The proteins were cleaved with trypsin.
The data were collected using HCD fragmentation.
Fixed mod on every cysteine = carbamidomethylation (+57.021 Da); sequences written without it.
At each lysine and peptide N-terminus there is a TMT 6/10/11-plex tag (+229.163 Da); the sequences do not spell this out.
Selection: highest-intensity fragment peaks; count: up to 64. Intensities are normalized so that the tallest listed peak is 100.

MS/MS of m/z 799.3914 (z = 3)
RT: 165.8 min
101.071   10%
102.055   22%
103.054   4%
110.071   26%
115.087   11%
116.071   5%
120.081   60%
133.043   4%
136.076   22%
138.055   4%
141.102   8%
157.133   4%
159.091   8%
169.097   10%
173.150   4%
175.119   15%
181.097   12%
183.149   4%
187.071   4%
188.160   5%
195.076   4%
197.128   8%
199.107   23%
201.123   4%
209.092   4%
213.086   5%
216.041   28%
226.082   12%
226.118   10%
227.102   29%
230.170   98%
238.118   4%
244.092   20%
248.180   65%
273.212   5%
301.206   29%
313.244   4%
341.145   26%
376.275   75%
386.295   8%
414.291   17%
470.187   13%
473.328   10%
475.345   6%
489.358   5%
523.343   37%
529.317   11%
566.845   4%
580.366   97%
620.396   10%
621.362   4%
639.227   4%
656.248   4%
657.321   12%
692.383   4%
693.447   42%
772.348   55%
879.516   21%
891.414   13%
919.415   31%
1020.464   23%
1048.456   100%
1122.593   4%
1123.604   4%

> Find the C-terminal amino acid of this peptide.
That is lysine (K).

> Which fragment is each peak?
102.055 Imm-E
120.081 Imm-F
136.076 Imm-Y
187.071 EG internal
199.107 EP-CO internal
209.092 EP-H2O internal
216.041 Imm-Y(ph)
226.082 EN-H2O internal
227.102 EP internal
230.170 intact tag
244.092 EN internal
273.212 a1+
301.206 b1+
341.145 PEN internal
376.275 y1+
386.295 a2+
414.291 b2+
470.187 EPEN internal
523.343 y2+
580.366 y3+
656.248 PENEGE internal
657.321 b3+
693.447 y4+
772.348 b4+
879.516 y6+
919.415 b5+
1020.464 a6+
1048.456 b6+
1122.593 y8+
1123.604 y8+ M+1

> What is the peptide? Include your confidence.
ALY[+79.9663]DFEPENEGELGFK
Probability correct: 0.99

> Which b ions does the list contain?
b1, b2, b3, b4, b5 and b6.

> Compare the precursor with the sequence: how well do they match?
The calculated m/z comes out at 799.3870, for an error of +5.6 ppm.

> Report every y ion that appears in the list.
y1, y2, y3, y4, y6 and y8.

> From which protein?
Endophilin-A1 (Sh3gl2, Q62420), residues 297 to 312.